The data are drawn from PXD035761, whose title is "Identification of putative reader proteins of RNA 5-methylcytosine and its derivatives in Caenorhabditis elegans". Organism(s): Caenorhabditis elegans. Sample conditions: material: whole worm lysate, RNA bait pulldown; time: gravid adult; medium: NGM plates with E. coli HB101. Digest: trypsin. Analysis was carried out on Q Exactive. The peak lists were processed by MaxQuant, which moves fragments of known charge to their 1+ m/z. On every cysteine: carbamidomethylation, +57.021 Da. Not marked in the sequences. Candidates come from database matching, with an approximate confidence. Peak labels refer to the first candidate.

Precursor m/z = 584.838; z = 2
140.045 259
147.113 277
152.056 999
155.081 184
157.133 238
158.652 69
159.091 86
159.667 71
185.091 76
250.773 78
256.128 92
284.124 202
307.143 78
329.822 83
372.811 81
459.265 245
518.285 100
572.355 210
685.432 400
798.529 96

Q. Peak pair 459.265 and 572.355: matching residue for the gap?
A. The interval measures 113.090 and matches leucine or isoleucine (L/I), residue mass 113.084.

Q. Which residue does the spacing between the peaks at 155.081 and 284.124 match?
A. Observed 129.043, residue mass 129.043, matched to glutamate (E).

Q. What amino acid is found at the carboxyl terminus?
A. The residue is arginine (R).

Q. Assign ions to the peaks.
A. y(5) at 459.265, y(6) at 572.355, y(7) at 685.432, b(2) at 155.081, b(3) at 284.124, a(3) at 256.128

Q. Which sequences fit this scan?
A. PGESLLIGGVAR
ID confidence: firm, 99%

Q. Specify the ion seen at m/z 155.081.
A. The ion b(2) gives the peak at m/z 155.081; it corresponds to the first 2 residues (PG), charge 1+.

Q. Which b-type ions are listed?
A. b2 and b3.